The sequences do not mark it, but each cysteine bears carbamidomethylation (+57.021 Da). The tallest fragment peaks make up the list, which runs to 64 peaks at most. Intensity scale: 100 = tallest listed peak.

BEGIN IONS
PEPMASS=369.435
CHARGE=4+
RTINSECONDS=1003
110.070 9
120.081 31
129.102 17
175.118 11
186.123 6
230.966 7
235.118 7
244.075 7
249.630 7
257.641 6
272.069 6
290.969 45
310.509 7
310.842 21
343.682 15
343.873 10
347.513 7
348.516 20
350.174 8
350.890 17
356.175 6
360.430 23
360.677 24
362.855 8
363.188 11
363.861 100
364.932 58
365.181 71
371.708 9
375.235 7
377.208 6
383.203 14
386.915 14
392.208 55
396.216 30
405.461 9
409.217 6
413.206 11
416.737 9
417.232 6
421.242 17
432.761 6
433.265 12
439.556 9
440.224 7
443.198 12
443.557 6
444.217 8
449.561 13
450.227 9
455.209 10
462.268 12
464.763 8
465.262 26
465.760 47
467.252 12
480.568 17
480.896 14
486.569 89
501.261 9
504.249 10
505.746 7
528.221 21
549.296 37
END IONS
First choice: QCGKAFPHSSSLR - very high, 99%
Calculated mass: 1473.7147 Da
Share of listed intensity explained: 36%
Cleavages seen: 10 of 12
Observed mass: 1473.711 Da
Residues the ladder does not order: A5-F6, S11-L12
Annotation:
m/z 365.181: p-NH3 4+
m/z 364.932: p-H2O 4+
m/z 392.208: y7 2+
m/z 549.296: y5
m/z 120.081: imm(F)
m/z 396.216: y11 3+
m/z 528.221: b5-NH3
m/z 343.682: y6 2+
m/z 383.203: y7-H2O 2+
m/z 449.561: y12 3+
m/z 462.268: y4
m/z 175.118: y1
m/z 455.209: b8-NH3 2+
m/z 501.261: y9 2+
m/z 110.070: imm(H)
m/z 375.235: y3
m/z 272.069: b2-NH3
m/z 377.208: y10 3+

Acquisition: The sample: run type: standard. Spectra were acquired by HCD fragmentation. The peptides are synthetic standards.